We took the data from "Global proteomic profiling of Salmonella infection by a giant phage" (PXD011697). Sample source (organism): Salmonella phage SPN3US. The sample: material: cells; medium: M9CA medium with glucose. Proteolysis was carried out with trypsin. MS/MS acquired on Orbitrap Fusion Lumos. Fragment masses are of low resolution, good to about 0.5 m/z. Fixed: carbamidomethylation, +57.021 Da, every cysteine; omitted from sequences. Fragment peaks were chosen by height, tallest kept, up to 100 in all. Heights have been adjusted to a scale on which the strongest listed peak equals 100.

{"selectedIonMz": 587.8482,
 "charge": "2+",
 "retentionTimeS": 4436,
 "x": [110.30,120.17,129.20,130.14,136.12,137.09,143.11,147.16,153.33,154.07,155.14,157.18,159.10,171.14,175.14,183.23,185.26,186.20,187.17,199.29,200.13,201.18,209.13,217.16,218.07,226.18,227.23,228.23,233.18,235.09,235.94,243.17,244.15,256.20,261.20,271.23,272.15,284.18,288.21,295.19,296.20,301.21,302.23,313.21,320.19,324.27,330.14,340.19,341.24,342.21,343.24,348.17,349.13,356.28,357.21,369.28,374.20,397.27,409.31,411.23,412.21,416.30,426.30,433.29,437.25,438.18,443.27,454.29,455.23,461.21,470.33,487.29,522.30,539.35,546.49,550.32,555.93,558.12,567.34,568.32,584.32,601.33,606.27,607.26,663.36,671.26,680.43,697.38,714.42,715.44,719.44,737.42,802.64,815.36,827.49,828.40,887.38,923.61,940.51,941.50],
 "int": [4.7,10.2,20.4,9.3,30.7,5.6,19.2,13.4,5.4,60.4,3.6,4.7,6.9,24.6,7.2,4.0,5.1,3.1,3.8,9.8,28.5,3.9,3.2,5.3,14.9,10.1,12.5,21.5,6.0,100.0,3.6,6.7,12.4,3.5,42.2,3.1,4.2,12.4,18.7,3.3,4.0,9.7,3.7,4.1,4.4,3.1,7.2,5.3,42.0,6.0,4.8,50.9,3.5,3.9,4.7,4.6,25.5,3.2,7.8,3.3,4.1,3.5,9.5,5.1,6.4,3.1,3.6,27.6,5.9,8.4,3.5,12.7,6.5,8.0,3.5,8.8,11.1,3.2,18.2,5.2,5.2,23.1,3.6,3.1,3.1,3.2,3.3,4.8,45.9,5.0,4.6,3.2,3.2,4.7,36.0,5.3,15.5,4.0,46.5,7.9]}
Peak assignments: 147.16 is y1+, 235.09 is b2+, 244.15 is y2-NH3+, 261.20 is y2+, 301.21 is y5++, 320.19 is a3+, 330.14 is b3-H2O+, 348.17 is b3+, 357.21 is y3-NH3+, 374.20 is y3+, 433.29 is a4+, 443.27 is b4-H2O+, 461.21 is b4+, 487.29 is y4+, 584.32 is y5-NH3+, 601.33 is y5+, 697.38 is y6-NH3+, 714.42 is y6+, 715.44 is y6+ 13C, 827.49 is y7+, 828.40 is y7+ 13C, 923.61 is y8-NH3+, 940.51 is y8+, 941.50 is y8+ 13C
Candidate sequences: {"SM[Oxidation]LLLNLLNK": "99%"}
Modified residues: oxidation on M2
Cleavages seen: 8 of 9
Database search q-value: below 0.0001
Measured neutral mass: 1173.682 Da
Order taken from the database: S1-M2